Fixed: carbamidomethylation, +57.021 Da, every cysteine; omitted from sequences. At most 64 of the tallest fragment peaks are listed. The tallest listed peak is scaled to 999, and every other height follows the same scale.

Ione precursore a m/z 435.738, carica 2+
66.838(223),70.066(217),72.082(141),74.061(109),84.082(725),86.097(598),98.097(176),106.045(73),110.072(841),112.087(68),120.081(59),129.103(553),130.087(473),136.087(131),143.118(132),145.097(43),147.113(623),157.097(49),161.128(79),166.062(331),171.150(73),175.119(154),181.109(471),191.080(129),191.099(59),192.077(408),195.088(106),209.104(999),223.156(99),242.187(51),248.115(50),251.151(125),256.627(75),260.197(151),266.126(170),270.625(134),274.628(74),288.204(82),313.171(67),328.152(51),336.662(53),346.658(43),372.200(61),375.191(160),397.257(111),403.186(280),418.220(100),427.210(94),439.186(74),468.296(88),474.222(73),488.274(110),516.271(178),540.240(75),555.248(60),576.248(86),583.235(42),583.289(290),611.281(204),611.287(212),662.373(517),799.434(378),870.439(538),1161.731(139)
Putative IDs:
* AHGHAHIK [high, 99%]
Modified residues: none | Molecular formula: C38H59N15O9 | Calculated mass: 869.4620 Da | Intensity explained: 62% | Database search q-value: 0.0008 | Protein: Small ribosomal subunit protein uS11 (rpsK, A0ABY3Z3S2) | Location: 22-29 | Species: Streptomyces rimosus | Neutral mass: 869.461 Da | Cleavage: one end was not made by the enzyme | Order not fixed by the main ion series: none
Peak labels:
66.838(223) [n/a],70.066(217) [n/a],72.082(141) [n/a],74.061(109) [n/a],84.082(725) [Imm-K-NH3],86.097(598) [Imm-L/I],98.097(176) [n/a],106.045(73) [n/a],110.072(841) [Imm-H],112.087(68) [n/a],120.081(59) [n/a],129.103(553) [y1-H2O+],130.087(473) [y1-NH3+],136.087(131) [n/a],143.118(132) [n/a],145.097(43) [n/a],147.113(623) [y1+],157.097(49) [n/a],161.128(79) [n/a],166.062(331) [n/a],171.150(73) [n/a],175.119(154) [n/a],181.109(471) [a2+],191.080(129) [n/a],191.099(59) [n/a],192.077(408) [n/a],195.088(106) [internal HG],209.104(999) [b2+],223.156(99) [internal HI-CO],242.187(51) [y2-H2O+],248.115(50) [b3-H2O+],251.151(125) [internal HI],256.627(75) [n/a],260.197(151) [y2+],266.126(170) [b3+],270.625(134) [n/a],274.628(74) [n/a],288.204(82) [n/a],313.171(67) [n/a],328.152(51) [n/a],336.662(53) [n/a],346.658(43) [n/a],372.200(61) [n/a],375.191(160) [a4+],397.257(111) [y3+],403.186(280) [b4+],418.220(100) [n/a],427.210(94) [n/a],439.186(74) [n/a],468.296(88) [y4+],474.222(73) [b5+],488.274(110) [n/a],516.271(178) [n/a],540.240(75) [n/a],555.248(60) [n/a],576.248(86) [n/a],583.235(42) [n/a],583.289(290) [a6+],611.281(204) [b6+],611.287(212) [n/a],662.373(517) [y6+],799.434(378) [y7+],870.439(538) [n/a],1161.731(139) [n/a]

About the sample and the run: The material is from Streptomyces rimosus subsp. rimosus. Sample conditions: material: cells. Digestion of the proteins employed trypsin. The experiment used Q Exactive HF as its mass spectrometer. The software merged each recognised isotope cluster into one peak at charge 1.